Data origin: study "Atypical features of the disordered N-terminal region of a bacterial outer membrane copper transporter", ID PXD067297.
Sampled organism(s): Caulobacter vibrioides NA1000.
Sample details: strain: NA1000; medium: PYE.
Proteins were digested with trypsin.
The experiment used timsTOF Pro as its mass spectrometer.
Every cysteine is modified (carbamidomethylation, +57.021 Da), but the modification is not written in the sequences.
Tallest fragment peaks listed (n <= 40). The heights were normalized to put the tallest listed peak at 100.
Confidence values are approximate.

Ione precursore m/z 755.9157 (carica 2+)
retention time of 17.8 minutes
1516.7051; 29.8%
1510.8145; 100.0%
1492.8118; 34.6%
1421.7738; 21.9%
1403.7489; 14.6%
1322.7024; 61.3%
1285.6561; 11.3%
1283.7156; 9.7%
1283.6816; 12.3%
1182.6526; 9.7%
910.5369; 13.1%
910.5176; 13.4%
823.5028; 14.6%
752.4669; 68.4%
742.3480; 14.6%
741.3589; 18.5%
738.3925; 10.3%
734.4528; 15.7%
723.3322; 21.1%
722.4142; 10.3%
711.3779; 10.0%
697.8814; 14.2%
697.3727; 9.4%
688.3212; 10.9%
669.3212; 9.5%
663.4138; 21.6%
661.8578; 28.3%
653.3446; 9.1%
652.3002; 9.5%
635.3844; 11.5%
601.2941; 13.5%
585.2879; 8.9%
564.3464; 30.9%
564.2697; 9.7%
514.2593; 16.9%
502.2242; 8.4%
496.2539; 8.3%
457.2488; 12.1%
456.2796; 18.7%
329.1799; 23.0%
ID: VQTQGSSAPAKPAVVA
How sure: firm, 99%
Calculated mass: 1509.8151 Da
Error: +1.2 ppm
Intensity explained: 68%
Cleavages seen: 10 of 15
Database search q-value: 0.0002
Precursor neutral mass: 1509.817 Da
Peptide ends: one end was not made by the enzyme
Order taken from the database: V1-Q2, P9-K11, P12-V14
Interpreted peaks: 329.1799 -> b3 | 456.2796 -> y5 | 457.2488 -> b4 | 496.2539 -> b5-H2O | 514.2593 -> b5 | 564.3464 -> internal-PAKPAV | 601.2941 -> b6 | 653.3446 -> b14-NH3(2+) | 661.8578 -> b14(2+) | 688.3212 -> b7 | 697.3727 -> y15-H2O(2+) | 711.3779 -> b15(2+) | 741.3589 -> b8-H2O | 742.3480 -> b8-NH3 | 752.4669 -> y8 | 823.5028 -> y9 | 910.5369 -> y10 | 1182.6526 -> y13 | 1283.6816 -> y14 | 1322.7024 -> b14 | 1403.7489 -> b15-H2O | 1421.7738 -> b15 | 1510.8145 -> prec